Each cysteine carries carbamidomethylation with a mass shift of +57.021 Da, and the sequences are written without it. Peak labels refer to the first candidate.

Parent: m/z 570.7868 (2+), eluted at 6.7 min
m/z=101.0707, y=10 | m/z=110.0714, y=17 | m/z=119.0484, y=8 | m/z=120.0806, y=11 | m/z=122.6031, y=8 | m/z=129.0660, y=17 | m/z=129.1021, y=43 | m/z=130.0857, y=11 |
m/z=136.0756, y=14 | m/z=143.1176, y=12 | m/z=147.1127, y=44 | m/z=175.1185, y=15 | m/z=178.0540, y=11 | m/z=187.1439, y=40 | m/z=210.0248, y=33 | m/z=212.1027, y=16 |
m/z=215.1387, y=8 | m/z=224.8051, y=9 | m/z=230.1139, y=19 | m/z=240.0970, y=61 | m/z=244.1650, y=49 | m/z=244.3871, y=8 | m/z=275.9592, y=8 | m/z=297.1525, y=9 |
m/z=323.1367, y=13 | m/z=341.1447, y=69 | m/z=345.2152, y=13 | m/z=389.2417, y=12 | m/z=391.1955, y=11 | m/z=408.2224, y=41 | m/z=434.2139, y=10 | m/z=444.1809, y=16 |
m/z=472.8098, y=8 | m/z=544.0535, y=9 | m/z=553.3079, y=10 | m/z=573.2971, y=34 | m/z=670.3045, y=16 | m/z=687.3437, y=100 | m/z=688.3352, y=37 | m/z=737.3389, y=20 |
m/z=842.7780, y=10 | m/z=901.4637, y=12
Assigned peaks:
y6	687.34
b3	341.14
b2	240.10
y2	244.17
y1	147.11
y1-18	129.10
int TI-28	187.14
y5	573.30
int QT	230.11
int NNNT	444.18
a2	212.10
y3	345.22
b3-18	323.14
y8	901.46
y1-17	130.09
immonium Q	101.07
int TI	215.14
Putative peptide: (pyro)-QQTINNNTPK (near certain, 99%)
Monoisotopic mass: 1139.5571 Da
Mass error: +1.7 ppm
Protein's organism: Dictyostelium discoideum
Precursor neutral mass: 1139.559 Da
Order taken from the database: Q1-Q2

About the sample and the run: The study covers Dictyostelium discoideum and Salmonella enterica subsp. enterica serovar Typhimurium str. 14028S. Experimental condition: fraction: gel slice 1. Digestion of the proteins employed trypsin. Spectra were recorded on Q Exactive using HCD fragmentation.